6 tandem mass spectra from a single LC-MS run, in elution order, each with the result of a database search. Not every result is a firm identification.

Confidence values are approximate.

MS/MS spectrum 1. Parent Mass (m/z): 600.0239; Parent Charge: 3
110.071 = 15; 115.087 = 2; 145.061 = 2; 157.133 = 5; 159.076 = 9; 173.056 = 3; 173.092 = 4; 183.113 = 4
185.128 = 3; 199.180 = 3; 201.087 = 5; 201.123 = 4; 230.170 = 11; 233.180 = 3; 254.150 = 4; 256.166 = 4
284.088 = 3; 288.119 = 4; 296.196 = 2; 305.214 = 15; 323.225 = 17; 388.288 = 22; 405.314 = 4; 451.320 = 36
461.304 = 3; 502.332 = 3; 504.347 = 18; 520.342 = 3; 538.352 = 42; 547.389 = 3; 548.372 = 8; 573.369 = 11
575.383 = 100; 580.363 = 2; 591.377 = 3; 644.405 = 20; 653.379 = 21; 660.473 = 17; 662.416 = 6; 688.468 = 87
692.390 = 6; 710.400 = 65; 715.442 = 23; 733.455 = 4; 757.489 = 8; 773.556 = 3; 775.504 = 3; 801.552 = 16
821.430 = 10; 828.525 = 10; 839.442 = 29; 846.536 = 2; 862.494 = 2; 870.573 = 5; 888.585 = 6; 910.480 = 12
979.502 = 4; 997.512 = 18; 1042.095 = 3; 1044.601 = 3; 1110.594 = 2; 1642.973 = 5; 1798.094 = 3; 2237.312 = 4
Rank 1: K(+304.21)AAIISAEGDSK(+304.21)
Conf.: 0.90
Close rivals: (+304.21)-KAAIISAEGDSK(+304.21) (0.10)
Formula: C66[13C]14H138N16[15N]4O25; Share of listed intensity explained: 73%; Bonds covered: 10 of 11
Assigned peaks (best match): internal-GD-28 = 145.061 | internal-AI-28 = 157.133 | internal-SA = 159.076 | internal-GD = 173.056 | internal-AE-28 = 173.092 | internal-IS-18 = 183.113 | internal-AI = 185.128 | internal-AE = 201.087 | internal-IS = 201.123 | internal-AAI = 256.166 | internal-SAE = 288.119 | whole tag = 305.214 | a1 = 405.314 | y1 = 451.320 | b2 = 504.347 | y2-18 = 520.342 | y2 = 538.352 | a3 = 547.389 | b3 = 575.383 | y3 = 653.379 | a4 = 660.473 | b4 = 688.468 | y4-18 = 692.390 | y4 = 710.400 | a5 = 773.556 | b5 = 801.552 | y5-18 = 821.430 | y5 = 839.442 | b6-18 = 870.573 | b6 = 888.585 | y6 = 910.480 | y7-18 = 979.502 | y7 = 997.512 | y8 = 1110.594

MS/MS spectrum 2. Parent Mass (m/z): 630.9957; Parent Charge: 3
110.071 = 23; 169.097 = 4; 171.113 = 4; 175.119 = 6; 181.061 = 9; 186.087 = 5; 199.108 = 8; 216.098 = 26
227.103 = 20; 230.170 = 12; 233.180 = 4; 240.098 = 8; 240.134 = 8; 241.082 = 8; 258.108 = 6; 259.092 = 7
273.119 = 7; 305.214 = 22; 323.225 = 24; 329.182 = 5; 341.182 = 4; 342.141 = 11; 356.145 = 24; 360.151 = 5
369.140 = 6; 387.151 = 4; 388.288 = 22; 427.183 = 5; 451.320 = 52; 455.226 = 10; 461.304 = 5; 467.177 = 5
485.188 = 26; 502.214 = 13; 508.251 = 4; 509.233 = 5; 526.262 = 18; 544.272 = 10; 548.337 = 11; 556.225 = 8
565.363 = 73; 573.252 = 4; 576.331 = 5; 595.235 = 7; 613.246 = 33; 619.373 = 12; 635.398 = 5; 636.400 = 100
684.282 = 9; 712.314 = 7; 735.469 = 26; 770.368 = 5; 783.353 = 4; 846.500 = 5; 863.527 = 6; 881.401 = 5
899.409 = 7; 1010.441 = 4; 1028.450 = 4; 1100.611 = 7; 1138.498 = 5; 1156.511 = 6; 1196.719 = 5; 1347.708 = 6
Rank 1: SQGSIAPEEEQVANK(+304.21)
Conf.: 0.99
Close rivals: none found
Formula: C73[13C]7H132N20[15N]2O30; Share of listed intensity explained: 75%; Bonds covered: 11 of 14; Source protein: SWI/SNF-related matrix-associated actin-dependent regulator of chromatin subfamily E member 1 (Smarce1, Q56A18)
Assigned peaks: internal-AP = 169.097 | internal-VA = 171.113 | internal-QG = 186.087 | internal-PE-28 = 199.108 | b2 = 216.098 | internal-PE = 227.103 | internal-EQ-18 = 240.098 | internal-EE-18 = 241.082 | internal-EQ = 258.108 | internal-EE = 259.092 | b3 = 273.119 | whole tag = 305.214 | internal-GSIA = 329.182 | b4-18 = 342.141 | internal-PEE = 356.145 | b4 = 360.151 | internal-EEQ-18 = 369.140 | internal-EEQ = 387.151 | internal-APEE = 427.183 | y1 = 451.320 | b5-18 = 455.226 | internal-PEEE = 485.188 | b6-18 = 526.262 | b6 = 544.272 | y2-17 = 548.337 | y2 = 565.363 | internal-PEEEQ = 613.246 | y3-17 = 619.373 | y3 = 636.400 | internal-PEEEQV = 712.314 | y4 = 735.469 | b8 = 770.368 | y5-17 = 846.500 | y5 = 863.527 | b9-18 = 881.401 | b9 = 899.409 | b10-18 = 1010.441 | b10 = 1028.450 | b11-18 = 1138.498 | b11 = 1156.511 | y9 = 1347.708

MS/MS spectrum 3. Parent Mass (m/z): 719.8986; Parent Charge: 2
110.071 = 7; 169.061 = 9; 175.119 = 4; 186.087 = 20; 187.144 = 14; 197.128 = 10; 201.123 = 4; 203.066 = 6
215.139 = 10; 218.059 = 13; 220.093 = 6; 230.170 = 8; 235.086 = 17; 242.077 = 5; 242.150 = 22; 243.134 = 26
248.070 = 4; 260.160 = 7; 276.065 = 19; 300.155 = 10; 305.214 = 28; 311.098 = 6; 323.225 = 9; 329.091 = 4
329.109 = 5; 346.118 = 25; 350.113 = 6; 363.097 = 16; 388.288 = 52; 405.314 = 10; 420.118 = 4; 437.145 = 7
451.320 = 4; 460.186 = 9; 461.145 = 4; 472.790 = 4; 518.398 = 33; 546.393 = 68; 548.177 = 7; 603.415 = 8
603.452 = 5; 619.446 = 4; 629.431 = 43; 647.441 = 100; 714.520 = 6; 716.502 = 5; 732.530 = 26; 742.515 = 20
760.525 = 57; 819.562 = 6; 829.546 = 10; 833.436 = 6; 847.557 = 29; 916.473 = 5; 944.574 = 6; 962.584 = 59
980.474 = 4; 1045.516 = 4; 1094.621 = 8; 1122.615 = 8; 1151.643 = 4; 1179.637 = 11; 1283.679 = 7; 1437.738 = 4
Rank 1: K(+304.21)ITISDC(+57.02)GQL
Conf.: 0.95
Close rivals: none found
Formula: C55[13C]7H108N14[15N]2O20S; Share of listed intensity explained: 78%; Bonds covered: 7 of 9
Assigned peaks: internal-GQ = 186.087 | internal-IT-28 = 187.144 | internal-IT-18 = 197.128 | internal-IS = 201.123 | internal-SD = 203.066 | internal-IT = 215.139 | internal-C(+57.02)G = 218.059 | y2-18 = 242.150 | y2-17 = 243.134 | internal-DC(+57.02)-28 = 248.070 | y2 = 260.160 | internal-DC(+57.02) = 276.065 | y3-17 = 300.155 | whole tag = 305.214 | internal-C(+57.02)GQ = 346.118 | internal-SDC(+57.02) = 363.097 | a1 = 405.314 | internal-SDC(+57.02)G = 420.118 | y4-17 = 460.186 | internal-DC(+57.02)GQ = 461.145 | b6-18^2 = 472.790 | a2 = 518.398 | b2 = 546.393 | a3 = 619.446 | b3-18 = 629.431 | b3 = 647.441 | a4 = 732.530 | b4-18 = 742.515 | b4 = 760.525 | a5 = 819.562 | b5-18 = 829.546 | b5 = 847.557 | b6-18 = 944.574 | b6 = 962.584 | a7 = 1094.621 | b7 = 1122.615 | a8 = 1151.643 | b8 = 1179.637

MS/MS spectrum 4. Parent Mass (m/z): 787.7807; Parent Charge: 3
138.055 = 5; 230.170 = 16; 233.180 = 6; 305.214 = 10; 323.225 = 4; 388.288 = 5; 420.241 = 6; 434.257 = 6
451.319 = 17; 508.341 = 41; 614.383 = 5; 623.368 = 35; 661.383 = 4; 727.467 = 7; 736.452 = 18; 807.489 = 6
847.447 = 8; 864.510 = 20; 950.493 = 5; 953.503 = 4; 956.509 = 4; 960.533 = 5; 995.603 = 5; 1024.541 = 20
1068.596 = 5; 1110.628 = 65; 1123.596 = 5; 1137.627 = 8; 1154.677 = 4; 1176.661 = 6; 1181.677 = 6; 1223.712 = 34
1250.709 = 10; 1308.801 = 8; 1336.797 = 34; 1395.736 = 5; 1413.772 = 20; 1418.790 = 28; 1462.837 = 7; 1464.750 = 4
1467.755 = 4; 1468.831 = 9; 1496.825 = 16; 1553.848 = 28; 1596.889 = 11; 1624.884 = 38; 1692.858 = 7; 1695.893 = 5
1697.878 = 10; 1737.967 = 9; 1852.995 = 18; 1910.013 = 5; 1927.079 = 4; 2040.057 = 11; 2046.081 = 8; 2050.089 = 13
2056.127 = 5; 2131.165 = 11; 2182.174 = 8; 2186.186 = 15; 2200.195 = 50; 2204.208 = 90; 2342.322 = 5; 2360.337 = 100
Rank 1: (+304.21)-EK(+304.21)EDLLC(+57.02)GAIDGK(+304.21) via the M+1 peak
Conf.: 0.99
Close rivals: none found
Formula: C84[13C]21H177N19[15N]6O32S; Share of listed intensity explained: 58%; Bonds covered: 11 of 12; Source protein: Cation-independent mannose-6-phosphate receptor (Igf2r, G3V824)
Assigned peaks: whole tag = 305.214 | b1 = 434.257 | y1 = 451.319 | y2 = 508.341 | y3 = 623.368 | y4 = 736.452 | y5 = 807.489 | y6 = 864.510 | b3 = 995.603 | y7 = 1024.541 | b4 = 1110.628 | y8 = 1137.627 | b5 = 1223.712 | y9 = 1250.709 | a6 = 1308.801 | b6 = 1336.797 | a7 = 1468.831 | b7 = 1496.825 | b8 = 1553.848 | a9 = 1596.889 | b9 = 1624.884 | b10 = 1737.967 | b11 = 1852.995 | b12 = 1910.013 | y12 = 1927.079 | precursor = 2360.337

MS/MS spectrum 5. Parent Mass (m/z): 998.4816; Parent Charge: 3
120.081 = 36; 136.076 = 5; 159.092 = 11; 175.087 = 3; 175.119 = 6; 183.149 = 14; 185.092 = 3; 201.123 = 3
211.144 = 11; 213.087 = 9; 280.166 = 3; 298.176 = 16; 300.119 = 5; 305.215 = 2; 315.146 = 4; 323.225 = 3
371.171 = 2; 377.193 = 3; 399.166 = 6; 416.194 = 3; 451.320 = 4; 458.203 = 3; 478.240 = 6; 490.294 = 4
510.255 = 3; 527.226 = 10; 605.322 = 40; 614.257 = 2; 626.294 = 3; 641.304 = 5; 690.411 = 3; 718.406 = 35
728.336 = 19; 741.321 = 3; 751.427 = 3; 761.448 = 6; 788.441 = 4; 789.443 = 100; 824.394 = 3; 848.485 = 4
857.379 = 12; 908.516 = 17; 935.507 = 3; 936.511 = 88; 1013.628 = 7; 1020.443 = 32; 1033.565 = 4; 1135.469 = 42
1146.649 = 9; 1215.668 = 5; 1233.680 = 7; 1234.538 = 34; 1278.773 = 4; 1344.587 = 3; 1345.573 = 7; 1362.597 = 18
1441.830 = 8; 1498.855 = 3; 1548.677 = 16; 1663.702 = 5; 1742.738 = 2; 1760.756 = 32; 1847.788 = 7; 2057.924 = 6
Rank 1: (+304.21)-GQDLAFPLSPDWQVDYESYTW(+15.99)R
Conf.: 0.90
Close rivals: none found
Formula: C132[13C]7H194N30[15N]2O42; Share of listed intensity explained: 92%; Bonds covered: 20 of 21
Assigned peaks: imm(F) = 120.081 | imm(Y) = 136.076 | imm(W) = 159.092 | y1 = 175.119 | internal-PL-28 = 183.149 | internal-SP = 185.092 | internal-LS = 201.123 | internal-PL = 211.144 | internal-PD = 213.087 | internal-PLS-18 = 280.166 | internal-PLS = 298.176 | internal-SPD = 300.119 | whole tag = 305.215 | internal-WQ = 315.146 | y2 = 377.193 | internal-PDW = 399.166 | y3 = 478.240 | b2 = 490.294 | internal-PLSPD = 510.255 | internal-PDWQ = 527.226 | b3 = 605.322 | internal-PDWQV = 626.294 | y4 = 641.304 | a4 = 690.411 | b4 = 718.406 | y5 = 728.336 | internal-PDWQVD = 741.321 | a5 = 761.448 | b5 = 789.443 | y6 = 857.379 | a6 = 908.516 | b6 = 936.511 | y7 = 1020.443 | b7 = 1033.565 | y8 = 1135.469 | b8 = 1146.649 | b9-18 = 1215.668 | b9 = 1233.680 | y9 = 1234.538 | y10-18 = 1344.587 | y10-17 = 1345.573 | y10 = 1362.597 | y11 = 1548.677 | y12 = 1663.702 | y13-18 = 1742.738 | y13 = 1760.756 | y14 = 1847.788 | y16 = 2057.924

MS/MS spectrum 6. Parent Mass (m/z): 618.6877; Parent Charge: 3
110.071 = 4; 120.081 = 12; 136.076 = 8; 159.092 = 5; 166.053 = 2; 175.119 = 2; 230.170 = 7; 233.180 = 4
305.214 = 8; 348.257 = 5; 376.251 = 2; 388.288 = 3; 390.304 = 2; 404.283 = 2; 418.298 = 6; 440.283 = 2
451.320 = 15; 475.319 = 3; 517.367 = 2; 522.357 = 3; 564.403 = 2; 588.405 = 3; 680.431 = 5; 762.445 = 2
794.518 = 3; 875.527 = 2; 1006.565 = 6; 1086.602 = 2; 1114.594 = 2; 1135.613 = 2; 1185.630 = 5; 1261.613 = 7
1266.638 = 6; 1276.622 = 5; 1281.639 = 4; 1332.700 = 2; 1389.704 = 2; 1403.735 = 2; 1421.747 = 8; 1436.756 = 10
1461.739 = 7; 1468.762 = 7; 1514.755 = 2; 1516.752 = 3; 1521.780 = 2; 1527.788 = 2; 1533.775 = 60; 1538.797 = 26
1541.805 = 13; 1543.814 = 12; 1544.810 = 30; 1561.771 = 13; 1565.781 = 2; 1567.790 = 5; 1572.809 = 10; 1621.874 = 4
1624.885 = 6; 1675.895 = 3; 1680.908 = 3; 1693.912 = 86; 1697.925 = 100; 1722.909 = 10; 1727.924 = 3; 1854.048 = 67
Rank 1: not identified

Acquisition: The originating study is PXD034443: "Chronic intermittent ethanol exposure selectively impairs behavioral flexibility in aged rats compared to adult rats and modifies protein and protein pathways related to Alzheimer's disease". Taxon: Rattus norvegicus. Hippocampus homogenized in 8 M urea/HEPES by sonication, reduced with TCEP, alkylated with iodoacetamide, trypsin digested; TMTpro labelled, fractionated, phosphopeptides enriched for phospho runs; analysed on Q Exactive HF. The sample: material: hippocampus; time: young adult (8 weeks old at start); tmt mix: ethanol gavage and water gavage rats; fraction: 24. The peptides come from proteins digested with trypsin. Instrument used: Q Exactive HF.